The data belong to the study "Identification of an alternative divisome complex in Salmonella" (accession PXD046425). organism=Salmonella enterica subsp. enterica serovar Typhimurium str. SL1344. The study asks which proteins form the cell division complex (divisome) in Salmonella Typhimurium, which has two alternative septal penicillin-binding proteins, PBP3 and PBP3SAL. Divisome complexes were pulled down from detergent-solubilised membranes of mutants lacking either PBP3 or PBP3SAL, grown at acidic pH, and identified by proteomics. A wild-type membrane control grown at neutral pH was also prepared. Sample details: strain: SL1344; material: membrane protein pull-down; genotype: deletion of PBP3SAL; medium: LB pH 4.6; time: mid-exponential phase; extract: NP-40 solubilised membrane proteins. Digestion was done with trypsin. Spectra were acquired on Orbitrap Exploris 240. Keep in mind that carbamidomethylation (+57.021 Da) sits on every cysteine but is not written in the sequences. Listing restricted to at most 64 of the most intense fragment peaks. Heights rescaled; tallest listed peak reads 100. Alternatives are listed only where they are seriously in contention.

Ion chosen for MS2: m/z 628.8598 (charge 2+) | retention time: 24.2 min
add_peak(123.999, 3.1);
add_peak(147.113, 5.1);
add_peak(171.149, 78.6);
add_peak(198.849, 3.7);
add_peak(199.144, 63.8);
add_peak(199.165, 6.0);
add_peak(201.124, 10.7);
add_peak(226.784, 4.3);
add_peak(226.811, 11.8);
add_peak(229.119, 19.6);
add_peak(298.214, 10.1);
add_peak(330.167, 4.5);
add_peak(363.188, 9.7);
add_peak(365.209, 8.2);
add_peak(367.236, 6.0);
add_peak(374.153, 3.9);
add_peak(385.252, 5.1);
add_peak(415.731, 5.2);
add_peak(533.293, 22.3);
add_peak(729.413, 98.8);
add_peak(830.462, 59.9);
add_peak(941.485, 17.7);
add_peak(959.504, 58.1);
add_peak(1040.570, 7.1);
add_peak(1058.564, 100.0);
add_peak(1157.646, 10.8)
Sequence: VVVETPVGLSEK
How sure: secure
PTMs: none | Formula: C56H97N13O19 | Share of listed intensity explained: 94% | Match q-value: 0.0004 | Stretches of unproven order: P6-V7, G8-L9, S10-E11
Matched peaks: 147.11 -> y1 | 171.15 -> a2 | 199.14 -> b2 | 201.12 -> internal-LS | 229.12 -> internal-VE | 298.21 -> b3 | 330.17 -> internal-VET | 363.19 -> y3 | 365.21 -> y7++ | 367.24 -> internal-PVGL | 415.73 -> y8++ | 533.29 -> y5 | 729.41 -> y7 | 830.46 -> y8 | 941.49 -> y9-H2O | 959.50 -> y9 | 1040.57 -> y10-H2O | 1058.56 -> y10 | 1157.65 -> y11